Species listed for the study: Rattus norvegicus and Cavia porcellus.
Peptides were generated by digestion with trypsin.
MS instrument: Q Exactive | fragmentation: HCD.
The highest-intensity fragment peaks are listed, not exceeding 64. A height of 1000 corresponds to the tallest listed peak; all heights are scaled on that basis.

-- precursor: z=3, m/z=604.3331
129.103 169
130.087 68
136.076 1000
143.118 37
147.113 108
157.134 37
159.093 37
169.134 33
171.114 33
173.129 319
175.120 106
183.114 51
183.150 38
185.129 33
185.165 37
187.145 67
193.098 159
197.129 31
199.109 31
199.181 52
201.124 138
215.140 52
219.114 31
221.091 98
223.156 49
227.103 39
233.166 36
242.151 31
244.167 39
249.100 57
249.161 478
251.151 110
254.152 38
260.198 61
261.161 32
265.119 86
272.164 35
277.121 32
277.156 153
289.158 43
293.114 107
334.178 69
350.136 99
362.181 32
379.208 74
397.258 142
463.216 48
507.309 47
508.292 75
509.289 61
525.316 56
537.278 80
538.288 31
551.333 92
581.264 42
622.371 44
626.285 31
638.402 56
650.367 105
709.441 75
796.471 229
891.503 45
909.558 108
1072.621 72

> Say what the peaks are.
129.103 -> y1-H2O, 130.087 -> y1-NH3, 136.076 -> Imm-Y, 143.118 -> internal-LG-CO, 147.113 -> y1, 157.134 -> internal-AI-CO, 171.114 -> internal-LG, 173.129 -> internal-LS-CO, 183.114 -> internal-LS-H2O, 185.129 -> internal-AI, 193.098 -> internal-GY-CO, 201.124 -> internal-LS, 221.091 -> internal-GY, 223.156 -> internal-HL-CO, 242.151 -> internal-IQ, 249.161 -> a2, 251.151 -> internal-HL, 254.152 -> internal-LSA-H2O, 260.198 -> y2, 265.119 -> internal-YE-CO, 272.164 -> internal-LSA, 277.156 -> b2, 293.114 -> internal-YE, 334.178 -> internal-YLG, 350.136 -> internal-GYE, 379.208 -> internal-IQH, 397.258 -> y3, 507.309 -> y4-H2O, 508.292 -> y4-NH3, 525.316 -> y4, 638.402 -> y5, 709.441 -> y6, 796.471 -> y7, 909.558 -> y8, 1072.621 -> y9

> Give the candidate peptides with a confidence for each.
1. LYLGYEYLSAIQHLK (99%)

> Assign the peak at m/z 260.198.
Peak at m/z 260.198, assigned y2: the last 2 residues (LK), charge 1+.

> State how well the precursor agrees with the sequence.
Theory gives m/z 604.3295; the error is then +6.0 ppm.

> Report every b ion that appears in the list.
b2.